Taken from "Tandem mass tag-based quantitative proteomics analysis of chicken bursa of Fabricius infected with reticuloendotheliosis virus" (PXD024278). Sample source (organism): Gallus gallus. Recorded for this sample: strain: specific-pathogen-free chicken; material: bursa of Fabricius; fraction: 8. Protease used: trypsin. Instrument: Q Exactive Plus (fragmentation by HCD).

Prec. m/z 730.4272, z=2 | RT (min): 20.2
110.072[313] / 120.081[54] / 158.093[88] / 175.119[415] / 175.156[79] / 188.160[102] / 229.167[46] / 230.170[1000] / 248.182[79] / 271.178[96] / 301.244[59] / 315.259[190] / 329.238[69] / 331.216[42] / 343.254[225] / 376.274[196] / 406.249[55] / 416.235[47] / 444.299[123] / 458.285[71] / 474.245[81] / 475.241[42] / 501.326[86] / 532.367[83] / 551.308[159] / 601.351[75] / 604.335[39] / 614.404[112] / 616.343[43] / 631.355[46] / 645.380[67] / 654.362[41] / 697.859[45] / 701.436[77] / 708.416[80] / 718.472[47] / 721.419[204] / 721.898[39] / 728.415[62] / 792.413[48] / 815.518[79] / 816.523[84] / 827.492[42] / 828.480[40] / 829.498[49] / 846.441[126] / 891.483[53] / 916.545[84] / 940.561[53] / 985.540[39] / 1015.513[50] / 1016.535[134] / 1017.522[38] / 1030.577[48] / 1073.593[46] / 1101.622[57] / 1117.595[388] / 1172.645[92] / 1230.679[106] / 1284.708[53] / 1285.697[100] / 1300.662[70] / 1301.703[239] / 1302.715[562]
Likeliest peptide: (tmt)-LTGLSQSNAALR, 0.99
Theoretical neutral mass: 1458.8357 Da
Explained intensity: 49%
Bonds covered: 11 of 11
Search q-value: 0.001
Protein match: Golgin A3 (GOLGA3, A0A8V0ZGC2)
Protein positions: 1136-1147
Annotated peaks:
110.072[313] "none" / 120.081[54] "none" / 158.093[88] "y1-NH3+" / 175.119[415] "y1+" / 175.156[79] "none" / 188.160[102] "none" / 229.167[46] "none" / 230.170[1000] "tag ion" / 248.182[79] "none" / 271.178[96] "y2-NH3+" / 301.244[59] "none" / 315.259[190] "a1+" / 329.238[69] "none" / 331.216[42] "none" / 343.254[225] "b1+" / 376.274[196] "none" / 406.249[55] "none" / 416.235[47] "none" / 444.299[123] "b2+" / 458.285[71] "none" / 474.245[81] "none" / 475.241[42] "none" / 501.326[86] "b3+" / 532.367[83] "none" / 551.308[159] "none" / 601.351[75] "none" / 604.335[39] "none" / 614.404[112] "b4+" / 616.343[43] "none" / 631.355[46] "y6+" / 645.380[67] "none" / 654.362[41] "none" / 697.859[45] "none" / 701.436[77] "b5+" / 708.416[80] "none" / 718.472[47] "none" / 721.419[204] "precursor-H2O++" / 721.898[39] "precursor-NH3++" / 728.415[62] "none" / 792.413[48] "none" / 815.518[79] "none" / 816.523[84] "none" / 827.492[42] "none" / 828.480[40] "none" / 829.498[49] "b6+" / 846.441[126] "y8+" / 891.483[53] "none" / 916.545[84] "b7+" / 940.561[53] "none" / 985.540[39] "none" / 1015.513[50] "none" / 1016.535[134] "y10+" / 1017.522[38] "none" / 1030.577[48] "b8+" / 1073.593[46] "none" / 1101.622[57] "b9+" / 1117.595[388] "y11+" / 1172.645[92] "b10+" / 1230.679[106] "none" / 1284.708[53] "none" / 1285.697[100] "none" / 1300.662[70] "none" / 1301.703[239] "none" / 1302.715[562] "none"